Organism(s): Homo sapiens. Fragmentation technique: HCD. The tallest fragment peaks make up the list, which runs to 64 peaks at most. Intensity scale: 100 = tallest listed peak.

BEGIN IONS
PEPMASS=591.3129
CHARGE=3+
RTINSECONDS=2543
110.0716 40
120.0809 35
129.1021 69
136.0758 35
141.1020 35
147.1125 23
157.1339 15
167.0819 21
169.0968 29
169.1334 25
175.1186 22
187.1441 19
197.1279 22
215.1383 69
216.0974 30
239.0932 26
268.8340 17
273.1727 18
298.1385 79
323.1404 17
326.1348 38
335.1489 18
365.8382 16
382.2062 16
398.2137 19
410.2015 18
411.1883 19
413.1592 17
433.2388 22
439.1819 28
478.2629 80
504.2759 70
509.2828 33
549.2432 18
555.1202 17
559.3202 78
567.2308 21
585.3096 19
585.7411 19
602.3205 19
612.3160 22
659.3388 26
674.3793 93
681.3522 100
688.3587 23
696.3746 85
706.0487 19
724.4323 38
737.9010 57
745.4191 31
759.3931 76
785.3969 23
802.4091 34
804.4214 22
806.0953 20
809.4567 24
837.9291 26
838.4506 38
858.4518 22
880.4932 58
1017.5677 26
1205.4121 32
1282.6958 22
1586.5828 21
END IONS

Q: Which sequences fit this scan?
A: PAELGTWHALHSVTPR
Probability correct: 99%

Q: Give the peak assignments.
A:
110.0716  imm H
141.1020  a2+
169.0968  b2+
175.1186  y1+
298.1385  b3+
509.2828  y9++
559.3202  y5+
585.3096  parent-H2O+++
602.3205  y10++
681.3522  y12++
696.3746  y6+
737.9010  y13++
802.4091  y14++
809.4567  y7+
837.9291  y15++
880.4932  y8+
1017.5677  y9+

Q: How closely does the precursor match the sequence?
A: Computed m/z 591.3128, giving +0.2 ppm error.

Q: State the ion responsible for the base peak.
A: m/z 681.3522, ion y12++, the last 12 residues (GTWHALHSVTPR), charge 2+.

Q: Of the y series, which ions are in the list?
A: y1, y5, y6, y7, y8, y9, y10, y12, y13, y14 and y15.

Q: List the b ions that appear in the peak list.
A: b2 and b3.